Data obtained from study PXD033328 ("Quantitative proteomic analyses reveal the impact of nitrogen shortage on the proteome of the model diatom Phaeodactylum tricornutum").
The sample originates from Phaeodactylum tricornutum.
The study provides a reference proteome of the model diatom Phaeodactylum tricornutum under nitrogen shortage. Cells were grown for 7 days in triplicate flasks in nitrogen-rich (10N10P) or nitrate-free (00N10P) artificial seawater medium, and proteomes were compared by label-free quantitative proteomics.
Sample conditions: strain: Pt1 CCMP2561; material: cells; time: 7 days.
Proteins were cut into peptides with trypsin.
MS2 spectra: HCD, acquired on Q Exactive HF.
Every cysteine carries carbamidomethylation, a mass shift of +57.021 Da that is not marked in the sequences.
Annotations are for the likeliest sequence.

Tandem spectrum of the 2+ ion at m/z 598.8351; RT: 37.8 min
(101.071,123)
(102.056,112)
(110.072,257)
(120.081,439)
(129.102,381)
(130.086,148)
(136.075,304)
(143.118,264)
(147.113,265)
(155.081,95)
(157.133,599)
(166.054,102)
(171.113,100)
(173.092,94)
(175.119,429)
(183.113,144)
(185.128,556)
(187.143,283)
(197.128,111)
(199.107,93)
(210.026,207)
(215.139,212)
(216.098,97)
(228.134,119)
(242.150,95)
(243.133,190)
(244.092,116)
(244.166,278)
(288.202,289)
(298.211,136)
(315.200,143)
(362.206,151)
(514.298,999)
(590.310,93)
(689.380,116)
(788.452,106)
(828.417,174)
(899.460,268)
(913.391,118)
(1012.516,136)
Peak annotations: y1 175.119 | y2 288.202 | y4 514.298 | y7 828.417 | y8 899.460 | b2 185.128 | b3 298.211 | a2 157.133 | imm Q 101.071 | imm E 102.056
Best match: AILAAQDPEIR
Confidence in the match: 0.99
Modified residues: none | Molecular formula: C52H89N15O17 | Cleavages seen: 6 of 10 | Organism: Phaeodactylum tricornutum | Neutral mass: 1195.656 Da | Residues whose order the peaks leave open: A1-I2, A5-D7, P8-E9